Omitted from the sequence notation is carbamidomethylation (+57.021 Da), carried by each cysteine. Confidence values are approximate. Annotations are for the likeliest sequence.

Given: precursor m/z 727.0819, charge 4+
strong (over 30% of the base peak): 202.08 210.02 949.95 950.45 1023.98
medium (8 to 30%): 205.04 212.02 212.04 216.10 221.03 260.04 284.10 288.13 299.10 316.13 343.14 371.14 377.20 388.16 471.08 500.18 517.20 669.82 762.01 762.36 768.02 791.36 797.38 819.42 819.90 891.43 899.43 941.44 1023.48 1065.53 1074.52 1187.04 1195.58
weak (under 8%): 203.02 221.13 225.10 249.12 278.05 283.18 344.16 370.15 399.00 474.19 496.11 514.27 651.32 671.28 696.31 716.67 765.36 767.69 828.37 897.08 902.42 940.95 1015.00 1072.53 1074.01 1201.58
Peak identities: 950.45 (y16 2+ M+1), 949.95 (y16 2+), 202.08 (b2), 1023.98 (y17 2+ M+1), 899.43 (y15 2+), 1023.48 (y17 2+), 388.16 (b3), 819.42 (y14 2+), 371.14 (b3-NH3), 377.20 (y3), 941.44 (y16-NH3 2+), 500.18 (b4-NH3), 517.20 (b4), 669.82 (y11 2+), 902.42 (y7), 1072.53 (y9), 1074.01 (y18 2+), 1201.58 (y10), 344.16 (int AGNT), 765.36 (y6), 940.95 (y16-H2O 2+), 370.15 (b3-H2O), 651.32 (y5), 514.27 (y4), 249.12 (y4-NH3 2+)
Assignment: SNWEAGNTFTCSVLHEGLHNHHTEK, very high, 99%
Modifications: only the fixed ones
Elemental formula: C124H181N39O41S
Monoisotopic mass: 2904.2998 Da
Error: -0.4 ppm
Backbone bonds with an ion: 16 of 24
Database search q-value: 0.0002

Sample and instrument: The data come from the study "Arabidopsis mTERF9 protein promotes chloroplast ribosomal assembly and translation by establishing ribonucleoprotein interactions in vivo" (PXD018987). The biological material was derived from Arabidopsis thaliana. The digestion used trypsin. Acquisition was done on Q Exactive.